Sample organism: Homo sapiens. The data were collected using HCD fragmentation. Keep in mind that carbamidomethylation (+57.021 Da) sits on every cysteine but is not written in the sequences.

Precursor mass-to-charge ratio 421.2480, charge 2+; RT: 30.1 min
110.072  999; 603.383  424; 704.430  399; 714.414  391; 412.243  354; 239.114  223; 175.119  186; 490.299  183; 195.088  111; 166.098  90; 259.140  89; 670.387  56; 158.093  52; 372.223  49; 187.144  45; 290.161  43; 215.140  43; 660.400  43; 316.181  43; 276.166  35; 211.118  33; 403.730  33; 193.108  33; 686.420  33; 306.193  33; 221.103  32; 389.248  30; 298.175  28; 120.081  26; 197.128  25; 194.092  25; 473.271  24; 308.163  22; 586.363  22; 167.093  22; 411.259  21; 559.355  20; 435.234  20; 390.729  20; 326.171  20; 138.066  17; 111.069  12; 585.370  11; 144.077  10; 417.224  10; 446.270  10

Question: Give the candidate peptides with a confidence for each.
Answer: HTITLTR (very high, 99%)

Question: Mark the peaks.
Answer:
  110.07 Imm-H
  158.09 y1-NH3
  175.12 y1
  187.14 internal TI-CO
  197.13 internal TI-H2O
  211.12 a2
  215.14 internal TI
  221.10 b2-H2O
  239.11 b2
  259.14 y2-NH3
  276.17 y2
  372.22 y3-NH3
  389.25 y3
  412.24 precursor-H2O++
  435.23 b4-H2O
  473.27 y4-NH3
  490.30 y4
  585.37 y5-H2O
  603.38 y5
  686.42 y6-H2O
  704.43 y6

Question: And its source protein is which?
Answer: C-terminal-binding protein 1 (CTBP1, Q13363), residues 77 to 83 (shared; other genes: 1).

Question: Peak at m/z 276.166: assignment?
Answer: The peak at m/z 276.166 is the ion y2, which here means the last 2 residues (TR), charge 1+.